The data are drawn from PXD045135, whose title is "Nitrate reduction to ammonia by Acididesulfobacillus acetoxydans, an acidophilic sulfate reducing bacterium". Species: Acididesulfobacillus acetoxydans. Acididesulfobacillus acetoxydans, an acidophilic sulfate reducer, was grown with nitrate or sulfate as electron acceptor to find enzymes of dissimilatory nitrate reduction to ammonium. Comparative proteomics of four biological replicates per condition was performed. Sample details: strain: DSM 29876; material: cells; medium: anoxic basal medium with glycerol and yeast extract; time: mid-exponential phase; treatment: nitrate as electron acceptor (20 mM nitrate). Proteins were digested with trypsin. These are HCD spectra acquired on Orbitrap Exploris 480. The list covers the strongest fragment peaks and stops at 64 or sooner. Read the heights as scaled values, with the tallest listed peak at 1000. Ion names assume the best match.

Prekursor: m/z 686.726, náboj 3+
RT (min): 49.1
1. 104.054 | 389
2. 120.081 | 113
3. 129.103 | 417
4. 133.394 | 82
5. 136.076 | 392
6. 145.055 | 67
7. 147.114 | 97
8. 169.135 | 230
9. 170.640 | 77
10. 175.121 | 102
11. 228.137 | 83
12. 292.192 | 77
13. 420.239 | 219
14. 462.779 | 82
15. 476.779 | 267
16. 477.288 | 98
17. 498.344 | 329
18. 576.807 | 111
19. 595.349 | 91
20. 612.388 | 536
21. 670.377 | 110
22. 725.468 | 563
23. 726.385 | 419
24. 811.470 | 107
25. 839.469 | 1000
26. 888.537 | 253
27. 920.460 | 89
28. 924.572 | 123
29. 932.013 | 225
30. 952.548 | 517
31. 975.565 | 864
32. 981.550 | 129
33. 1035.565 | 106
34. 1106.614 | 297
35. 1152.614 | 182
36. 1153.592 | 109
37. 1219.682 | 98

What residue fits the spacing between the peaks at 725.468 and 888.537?
Measured gap 163.069 versus residue mass 163.063: a match to tyrosine (Y).

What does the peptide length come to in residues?
Peptide length = 17 residues.

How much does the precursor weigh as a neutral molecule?
Applying (m/z − 1.00728) × 3 yields 2057.156 Da.

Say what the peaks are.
{"y1+": 175.121, "y4+": 498.344, "y5+": 612.388, "y6+": 725.468, "y7+": 888.537, "y8+": 975.565, "y9+": 1106.614, "y10+": 1219.682, "b6+": 726.385, "b7+": 839.469, "b7++": 420.239, "b8+": 952.548, "b8++": 476.779, "b10-H2O+": 1152.614, "b10-NH3+": 1153.592, "b10-H2O++": 576.807, "a7+": 811.470, "int. LN": 228.137, "M immonium": 104.054, "Y immonium": 136.076}

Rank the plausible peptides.
ERETPLLLMSYLNPLLR
Estimated probability: 0.99

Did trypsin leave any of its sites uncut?
1: after R2.

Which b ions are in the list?
b6, b7 and b8.